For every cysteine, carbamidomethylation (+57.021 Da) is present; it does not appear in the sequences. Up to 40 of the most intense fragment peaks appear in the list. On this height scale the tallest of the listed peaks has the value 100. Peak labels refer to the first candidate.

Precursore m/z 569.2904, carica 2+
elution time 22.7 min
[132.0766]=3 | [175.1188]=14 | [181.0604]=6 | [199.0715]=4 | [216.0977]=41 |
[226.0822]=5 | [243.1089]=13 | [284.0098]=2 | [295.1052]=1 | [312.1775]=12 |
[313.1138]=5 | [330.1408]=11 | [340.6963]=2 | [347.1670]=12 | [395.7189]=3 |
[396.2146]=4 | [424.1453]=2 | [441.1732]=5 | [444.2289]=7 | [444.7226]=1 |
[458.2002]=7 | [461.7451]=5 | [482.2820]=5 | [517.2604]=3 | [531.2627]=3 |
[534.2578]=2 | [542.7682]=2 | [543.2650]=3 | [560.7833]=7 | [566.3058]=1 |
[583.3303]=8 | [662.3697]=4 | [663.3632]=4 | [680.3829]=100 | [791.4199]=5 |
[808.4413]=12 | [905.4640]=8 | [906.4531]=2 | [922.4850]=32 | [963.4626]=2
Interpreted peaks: 175.1188 y1 +R, 312.1775 y2 +H, 482.2820 y4 +GI, 583.3303 y5 +T, 680.3829 y6 +P, 340.6963 y6^2+, 808.4413 y7 +Q, 922.4850 y8 +N, 461.7451 y8^2+, 216.0977 b2 +SQ, 330.1408 b3 +N, 458.2002 b4 +Q, 963.4626 b9, 566.3058 y5-NH3, 662.3697 y6-H2O, 663.3632 y6-NH3, 791.4199 y7-NH3, 395.7189 y7-H2O^2+, 396.2146 y7-NH3^2+, 905.4640 y8-NH3, 517.2604 y9-NH3^2+, 199.0715 b2-NH3, 313.1138 b3-NH3, 441.1732 b4-NH3, 560.7833 parent-NH3^2+, 243.1089 int. QN
Putative IDs:
* SQNQPTGIHR | 99%
Molecular formula: C46H76N18O16; Monoisotopic mass: 1136.5687 Da; Precursor error: -2.1 ppm; Intensity explained: 86%; Protein match: Inositol polyphosphate 5-phosphatase OCRL (OCRL, Q01968); Location: 166-175; Taxon: Homo sapiens; Neutral mass: 1136.566 Da; Order not fixed by the main ion series: S1-Q2, G7-I8

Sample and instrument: Sample origin: Homo sapiens. Which fragmentation method? HCD.